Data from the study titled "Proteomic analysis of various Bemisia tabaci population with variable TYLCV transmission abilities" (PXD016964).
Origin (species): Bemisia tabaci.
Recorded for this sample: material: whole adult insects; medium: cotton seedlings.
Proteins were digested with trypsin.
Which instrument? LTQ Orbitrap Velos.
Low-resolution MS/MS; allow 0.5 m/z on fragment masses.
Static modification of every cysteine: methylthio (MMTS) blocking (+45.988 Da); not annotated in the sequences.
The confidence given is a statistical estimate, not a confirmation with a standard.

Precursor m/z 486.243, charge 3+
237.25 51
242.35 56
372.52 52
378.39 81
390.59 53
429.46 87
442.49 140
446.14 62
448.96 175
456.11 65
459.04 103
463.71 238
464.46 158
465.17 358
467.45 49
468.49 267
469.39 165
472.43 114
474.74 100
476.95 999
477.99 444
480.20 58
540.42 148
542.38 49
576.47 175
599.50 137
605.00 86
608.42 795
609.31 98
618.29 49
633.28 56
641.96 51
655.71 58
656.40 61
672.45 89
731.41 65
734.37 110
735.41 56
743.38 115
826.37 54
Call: LKNM[+15.9949]QAHEDNIK
Conf.: 0.99
Runners-up: nothing close
Elemental formula: C60H101N19O21S
Theoretical neutral mass: 1455.7140 Da
Intensity explained: 21%
Backbone bonds with an ion: 6 of 11
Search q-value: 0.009
Protein match: ATP synthase subunit b (BEMITA_LOCUS9379, A0A9P0F666)
Measured neutral mass: 1455.707 Da
Fragment assignments:
618.29 → y5
378.39 → y6(2+)
826.37 → y7
608.42 → y10(2+)
672.45 → y11(2+)
655.71 → b11(2+)
599.50 → b10(2+) or y10-H2O(2+)